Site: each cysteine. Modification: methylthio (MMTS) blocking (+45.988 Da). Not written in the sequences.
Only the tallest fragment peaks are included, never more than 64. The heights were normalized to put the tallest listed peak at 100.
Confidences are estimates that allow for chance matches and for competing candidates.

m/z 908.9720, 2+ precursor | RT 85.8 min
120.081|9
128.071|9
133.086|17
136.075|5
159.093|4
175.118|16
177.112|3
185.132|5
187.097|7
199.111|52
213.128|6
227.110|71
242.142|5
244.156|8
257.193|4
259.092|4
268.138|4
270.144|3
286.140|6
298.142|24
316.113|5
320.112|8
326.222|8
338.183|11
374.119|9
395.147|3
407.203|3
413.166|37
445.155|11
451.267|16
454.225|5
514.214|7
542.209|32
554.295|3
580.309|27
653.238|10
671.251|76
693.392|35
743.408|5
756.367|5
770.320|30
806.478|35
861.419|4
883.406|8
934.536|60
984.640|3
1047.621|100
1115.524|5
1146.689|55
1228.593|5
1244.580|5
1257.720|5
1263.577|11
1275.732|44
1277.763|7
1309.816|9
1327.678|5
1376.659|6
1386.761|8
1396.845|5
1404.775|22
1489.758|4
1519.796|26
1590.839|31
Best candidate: (+26)-AEADEEVLQILELYR
Match confidence: 90%
Mods: an acetaldehyde adduct on the N-terminus
Calculated mass: 1815.9254 Da
Bond coverage: 13 of 14
Residues the ladder does not order: A1-E2
Ion assignments:
immonium Y: 136.08
y1: 175.12
internal EE: 259.09
a3: 270.14
b3: 298.14
internal EAD: 316.11
y2: 338.18
internal DEE: 374.12
b4: 413.17
internal EADE: 445.16
y3: 451.27
a5: 514.21
b5: 542.21
y4: 580.31
b6-H2O: 653.24
b6: 671.25
y5: 693.39
b7: 770.32
y6: 806.48
b8: 883.41
y7: 934.54
y8: 1047.62
y9: 1146.69
y10-H2O: 1257.72
y10: 1275.73
y11-H2O: 1386.76
y11: 1404.78
y12: 1519.80
y13: 1590.84

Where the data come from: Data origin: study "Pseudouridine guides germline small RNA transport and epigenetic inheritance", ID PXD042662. The sample derives from Arabidopsis thaliana. The sample: extract: anti-GFP immunoprecipitation. The peptides come from proteins digested with trypsin. Mass spectrometer: Orbitrap Exploris 480.